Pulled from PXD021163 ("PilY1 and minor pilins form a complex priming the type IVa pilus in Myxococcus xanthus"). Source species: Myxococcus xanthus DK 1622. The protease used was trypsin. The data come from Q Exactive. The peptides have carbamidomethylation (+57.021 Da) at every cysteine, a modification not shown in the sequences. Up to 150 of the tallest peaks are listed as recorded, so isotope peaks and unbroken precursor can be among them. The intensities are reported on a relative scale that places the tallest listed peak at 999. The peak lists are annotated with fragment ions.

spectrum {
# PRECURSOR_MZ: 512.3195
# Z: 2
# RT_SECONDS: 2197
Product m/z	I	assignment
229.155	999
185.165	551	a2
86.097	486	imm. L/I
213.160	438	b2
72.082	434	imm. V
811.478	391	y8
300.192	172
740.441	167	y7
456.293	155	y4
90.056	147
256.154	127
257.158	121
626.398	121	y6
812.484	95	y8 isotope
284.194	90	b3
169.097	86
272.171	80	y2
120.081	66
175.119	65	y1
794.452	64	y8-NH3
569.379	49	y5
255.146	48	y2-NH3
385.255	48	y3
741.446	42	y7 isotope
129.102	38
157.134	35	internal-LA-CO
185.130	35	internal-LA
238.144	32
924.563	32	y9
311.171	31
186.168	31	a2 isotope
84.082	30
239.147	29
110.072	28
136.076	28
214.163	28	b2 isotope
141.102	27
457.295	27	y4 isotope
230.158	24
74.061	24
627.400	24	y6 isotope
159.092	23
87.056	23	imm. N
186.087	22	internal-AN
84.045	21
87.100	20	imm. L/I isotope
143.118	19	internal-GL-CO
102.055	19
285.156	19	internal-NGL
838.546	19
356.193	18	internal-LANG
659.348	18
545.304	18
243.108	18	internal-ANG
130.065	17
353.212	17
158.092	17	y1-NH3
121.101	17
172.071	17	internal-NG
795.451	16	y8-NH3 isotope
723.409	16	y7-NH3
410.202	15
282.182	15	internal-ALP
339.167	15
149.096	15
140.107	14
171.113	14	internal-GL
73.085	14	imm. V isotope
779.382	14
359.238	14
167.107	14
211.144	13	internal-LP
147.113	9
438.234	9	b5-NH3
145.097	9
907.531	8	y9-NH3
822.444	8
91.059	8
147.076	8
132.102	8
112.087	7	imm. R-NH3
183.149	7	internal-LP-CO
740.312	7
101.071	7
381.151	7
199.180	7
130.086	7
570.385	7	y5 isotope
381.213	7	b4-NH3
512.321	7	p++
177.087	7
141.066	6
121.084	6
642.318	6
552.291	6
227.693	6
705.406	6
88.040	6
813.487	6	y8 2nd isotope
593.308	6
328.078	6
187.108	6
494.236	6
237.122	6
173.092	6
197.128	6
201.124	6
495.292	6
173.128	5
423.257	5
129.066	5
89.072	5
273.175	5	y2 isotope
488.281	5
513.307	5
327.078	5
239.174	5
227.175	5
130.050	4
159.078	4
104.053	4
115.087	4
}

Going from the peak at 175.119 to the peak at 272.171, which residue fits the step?
The residue matching the gap of 97.052 is proline (P), residue mass 97.053.

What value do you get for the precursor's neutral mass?
1022.624 Da, i.e. (m/z − 1.00728) × 2.

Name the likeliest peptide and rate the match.
- VLANGLALPR: 0.99